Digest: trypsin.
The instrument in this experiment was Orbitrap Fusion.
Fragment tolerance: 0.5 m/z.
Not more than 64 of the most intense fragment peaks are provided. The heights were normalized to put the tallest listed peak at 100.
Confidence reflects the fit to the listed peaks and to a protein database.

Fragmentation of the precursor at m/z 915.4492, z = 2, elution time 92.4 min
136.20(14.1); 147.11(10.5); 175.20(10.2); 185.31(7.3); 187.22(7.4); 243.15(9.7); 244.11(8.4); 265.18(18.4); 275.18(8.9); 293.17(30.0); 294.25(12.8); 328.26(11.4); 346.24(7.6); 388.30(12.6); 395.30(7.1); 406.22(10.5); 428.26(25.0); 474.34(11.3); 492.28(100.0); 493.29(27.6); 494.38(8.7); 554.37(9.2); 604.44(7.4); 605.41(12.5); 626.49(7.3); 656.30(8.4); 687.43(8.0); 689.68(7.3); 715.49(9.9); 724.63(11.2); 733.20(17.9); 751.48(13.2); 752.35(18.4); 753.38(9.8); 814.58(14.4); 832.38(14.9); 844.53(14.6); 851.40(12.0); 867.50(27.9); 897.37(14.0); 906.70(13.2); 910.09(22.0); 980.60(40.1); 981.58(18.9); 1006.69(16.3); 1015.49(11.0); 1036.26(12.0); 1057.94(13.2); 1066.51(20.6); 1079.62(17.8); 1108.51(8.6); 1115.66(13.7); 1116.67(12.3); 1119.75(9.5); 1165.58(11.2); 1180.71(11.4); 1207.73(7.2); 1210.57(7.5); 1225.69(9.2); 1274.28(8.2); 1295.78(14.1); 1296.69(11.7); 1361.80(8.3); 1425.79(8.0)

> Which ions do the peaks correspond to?
147.11: y1, 294.25: y2, 395.30: y3, 492.28: y4, 605.41: y5, 752.35: y6, 867.50: y7, 980.60: y8, 1079.62: y9, 1180.71: y10, 1295.78: y11, 293.17: b2, 406.22: b3, 751.48: b6, 1225.69: b10, 474.34: y4-H2O, 275.18: b2-H2O, 388.30: b3-H2O, 832.38: b7-H2O, 1207.73: b10-H2O, 265.18: a2, 906.70: p-H2O++, 136.20: immonium Y, 493.29: y4 M+1, 753.38: y6 M+1, 981.58: y8 M+1, 1296.69: y11 M+1

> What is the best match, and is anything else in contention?
EYLEDTVIDFIPTM[Oxidation]K
Match confidence: almost certain, 99%

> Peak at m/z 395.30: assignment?
The peak at m/z 395.30 is the ion y3, which here means the last 3 residues (TMK), charge 1+.